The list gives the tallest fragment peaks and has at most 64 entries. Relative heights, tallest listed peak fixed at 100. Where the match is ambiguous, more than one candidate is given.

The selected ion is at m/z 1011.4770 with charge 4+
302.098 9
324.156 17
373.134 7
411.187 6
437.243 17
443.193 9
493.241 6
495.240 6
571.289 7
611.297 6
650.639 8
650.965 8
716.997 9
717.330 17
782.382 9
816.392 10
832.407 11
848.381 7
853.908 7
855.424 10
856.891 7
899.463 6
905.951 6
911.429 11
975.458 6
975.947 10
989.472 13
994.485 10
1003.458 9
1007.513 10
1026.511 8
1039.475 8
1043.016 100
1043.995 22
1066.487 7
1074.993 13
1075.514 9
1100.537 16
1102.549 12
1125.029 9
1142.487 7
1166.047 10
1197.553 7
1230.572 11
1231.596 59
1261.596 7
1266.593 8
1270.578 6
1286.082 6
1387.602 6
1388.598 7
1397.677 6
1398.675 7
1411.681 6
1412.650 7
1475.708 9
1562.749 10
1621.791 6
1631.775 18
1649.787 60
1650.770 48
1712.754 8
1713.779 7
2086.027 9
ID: ADDAFEALRIEPFSSPPELPDVMKPQDSGGSANEQAVQ
Assignment confidence: fairly confident
Mods: none | Calculated mass: 4041.8902 Da | Bonds covered: 12 of 37 | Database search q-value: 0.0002 | Protein match: Elongin-B (Elob, A0A8C2MCD5) | Measured neutral mass: 4041.879 Da
Peak labels:
302.098 9 b3
324.156 17 PPE internal
373.134 7 b4
411.187 6 SPPE internal
437.243 17 PPEL internal
443.193 9 PDVM internal
493.241 6 ?
495.240 6 b9++
571.289 7 PDVMK internal
611.297 6 ?
650.639 8 ?
650.965 8 ?
716.997 9 ?
717.330 17 ?
782.382 9 ?
816.392 10 b15-H2O++
832.407 11 ?
848.381 7 ?
853.908 7 ?
855.424 10 ?
856.891 7 ?
899.463 6 ?
905.951 6 ?
911.429 11 ?
975.458 6 ?
975.947 10 ?
989.472 13 b9
994.485 10 ?
1003.458 9 ?
1007.513 10 ?
1026.511 8 ?
1039.475 8 ?
1043.016 100 ?
1043.995 22 ?
1066.487 7 b30+++
1074.993 13 ?
1075.514 9 ?
1100.537 16 ?
1102.549 12 b10
1125.029 9 ?
1142.487 7 ?
1166.047 10 ?
1197.553 7 y23++
1230.572 11 ?
1231.596 59 b11
1261.596 7 ?
1266.593 8 b36+++
1270.578 6 ?
1286.082 6 ?
1387.602 6 y14
1388.598 7 y14 iso1
1397.677 6 y27-H2O++
1398.675 7 ?
1411.681 6 ?
1412.650 7 ?
1475.708 9 b13
1562.749 10 b14
1621.791 6 a15
1631.775 18 b15-H2O
1649.787 60 b15
1650.770 48 ?
1712.754 8 ?
1713.779 7 ?
2086.027 9 b19

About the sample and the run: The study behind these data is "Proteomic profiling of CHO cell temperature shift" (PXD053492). Sample from Cricetulus griseus. Conditions of this sample: strain: CHO-K1 (monoclonal antibody producing); material: cells; medium: SFM-II; treatment: 37 °C (no shift). Protease: trypsin. Acquisition details: instrument Orbitrap Eclipse, fragmentation HCD.